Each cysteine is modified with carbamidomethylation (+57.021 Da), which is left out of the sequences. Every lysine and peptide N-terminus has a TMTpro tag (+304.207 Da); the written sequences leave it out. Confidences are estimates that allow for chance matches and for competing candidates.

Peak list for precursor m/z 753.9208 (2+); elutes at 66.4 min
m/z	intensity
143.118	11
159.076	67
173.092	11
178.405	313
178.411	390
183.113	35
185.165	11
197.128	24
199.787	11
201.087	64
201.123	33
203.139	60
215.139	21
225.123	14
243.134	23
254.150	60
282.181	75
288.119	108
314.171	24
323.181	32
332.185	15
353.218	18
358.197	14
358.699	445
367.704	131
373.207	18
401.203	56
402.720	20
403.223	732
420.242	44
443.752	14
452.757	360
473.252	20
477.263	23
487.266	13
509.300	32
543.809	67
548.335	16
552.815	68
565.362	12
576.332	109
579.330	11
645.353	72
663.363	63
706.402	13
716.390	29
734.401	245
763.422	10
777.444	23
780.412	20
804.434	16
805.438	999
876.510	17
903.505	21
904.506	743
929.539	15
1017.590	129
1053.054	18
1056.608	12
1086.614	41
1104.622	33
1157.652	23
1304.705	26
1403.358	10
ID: DGVSAAVISAELA
P(correct): 99%
Modified residues: only the fixed ones
Formula: C59[13C]7H112N14[15N]2O23
Monoisotopic mass: 1505.8262 Da
Mass error: +0.6 ppm
Cleavages seen: 11 of 12
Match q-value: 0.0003
Protein: Phosphopentomutase (PGM2, Q96G03)
Position in protein: 439-451
Measured neutral mass: 1505.827 Da
Cleavage: one end was not made by the enzyme
Order not shown by the fragments: L12-A13
Fragment assignments: {"159.08": "internal SA", "173.09": "internal AE-CO", "183.11": "internal IS-H2O", "201.09": "internal AE", "201.12": "internal IS", "203.14": "y2", "215.14": "internal EL-CO", "225.12": "internal EL-H2O", "243.13": "internal EL", "288.12": "internal SAE", "314.17": "y3-H2O", "332.19": "y3", "401.20": "internal ISAE", "403.22": "y4", "420.24": "b1", "477.26": "b2", "548.34": "a3", "576.33": "b3", "645.35": "b4-H2O", "663.36": "b4", "706.40": "a5", "716.39": "b5-H2O", "734.40": "b5", "777.44": "a6", "805.44": "b6", "876.51": "a7", "904.51": "b7", "1017.59": "b8", "1086.61": "b9-H2O", "1104.62": "b9", "1157.65": "b10-H2O", "1304.71": "b11"}

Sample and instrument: The origin of the sample is Homo sapiens. The sample: strain: HCT116; material: cell lysate; extract: soluble fraction after 48-58 °C heat gradient; multiplexed treatments: water control, O-acetyl-ADP-ribose, ADP-ribose, nicotinamide, NAD, AMP (1 mM each). The protease here was trypsin. The instrument was Orbitrap Fusion Lumos, and the fragmentation method was HCD.